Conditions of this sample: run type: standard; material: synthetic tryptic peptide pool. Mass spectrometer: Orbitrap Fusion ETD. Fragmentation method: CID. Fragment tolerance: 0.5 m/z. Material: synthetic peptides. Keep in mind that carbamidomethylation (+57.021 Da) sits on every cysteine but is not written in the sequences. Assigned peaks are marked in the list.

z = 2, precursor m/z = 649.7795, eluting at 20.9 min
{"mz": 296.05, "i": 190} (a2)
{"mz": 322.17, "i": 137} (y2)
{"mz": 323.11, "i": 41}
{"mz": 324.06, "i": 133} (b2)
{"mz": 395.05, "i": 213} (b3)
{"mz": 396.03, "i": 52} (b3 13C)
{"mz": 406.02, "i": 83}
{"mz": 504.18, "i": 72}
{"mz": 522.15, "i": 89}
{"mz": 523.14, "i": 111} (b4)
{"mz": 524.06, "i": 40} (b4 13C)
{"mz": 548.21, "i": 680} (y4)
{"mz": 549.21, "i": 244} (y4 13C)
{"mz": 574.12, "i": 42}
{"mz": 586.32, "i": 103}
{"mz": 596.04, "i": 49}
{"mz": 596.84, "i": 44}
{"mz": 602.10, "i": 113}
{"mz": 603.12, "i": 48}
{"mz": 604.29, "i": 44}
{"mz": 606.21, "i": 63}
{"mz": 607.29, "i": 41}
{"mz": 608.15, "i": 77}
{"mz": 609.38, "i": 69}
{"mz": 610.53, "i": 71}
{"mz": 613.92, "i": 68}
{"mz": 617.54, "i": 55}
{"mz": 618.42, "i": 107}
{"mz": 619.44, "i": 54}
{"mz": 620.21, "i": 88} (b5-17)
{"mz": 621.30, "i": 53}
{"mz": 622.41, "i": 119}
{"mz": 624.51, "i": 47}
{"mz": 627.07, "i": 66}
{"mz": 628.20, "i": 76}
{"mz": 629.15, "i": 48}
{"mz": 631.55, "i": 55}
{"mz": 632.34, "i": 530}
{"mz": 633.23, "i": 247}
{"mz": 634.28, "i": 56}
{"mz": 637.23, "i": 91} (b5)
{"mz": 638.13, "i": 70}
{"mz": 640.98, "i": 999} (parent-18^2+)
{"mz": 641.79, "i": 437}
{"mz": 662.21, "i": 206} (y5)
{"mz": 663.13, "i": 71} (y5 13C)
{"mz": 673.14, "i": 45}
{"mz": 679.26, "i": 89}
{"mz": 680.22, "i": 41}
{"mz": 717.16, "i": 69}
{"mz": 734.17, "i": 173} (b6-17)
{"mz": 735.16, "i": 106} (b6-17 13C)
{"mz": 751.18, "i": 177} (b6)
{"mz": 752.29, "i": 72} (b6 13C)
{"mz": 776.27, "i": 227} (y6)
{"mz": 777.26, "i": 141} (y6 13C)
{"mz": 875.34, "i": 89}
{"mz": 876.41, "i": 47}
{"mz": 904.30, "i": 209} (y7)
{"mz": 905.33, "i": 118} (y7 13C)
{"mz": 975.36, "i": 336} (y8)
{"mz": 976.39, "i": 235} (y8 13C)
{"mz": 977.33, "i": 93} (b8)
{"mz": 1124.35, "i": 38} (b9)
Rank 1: CYAQNNPEFR (0.99)
PTMs: only the fixed ones
Molecular formula: C55H79N17O18S
Monoisotopic mass: 1297.5510 Da
Error: -5.0 ppm
Matched intensity: 60%
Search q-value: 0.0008
Order not shown by the fragments: C1-Y2, P7-E8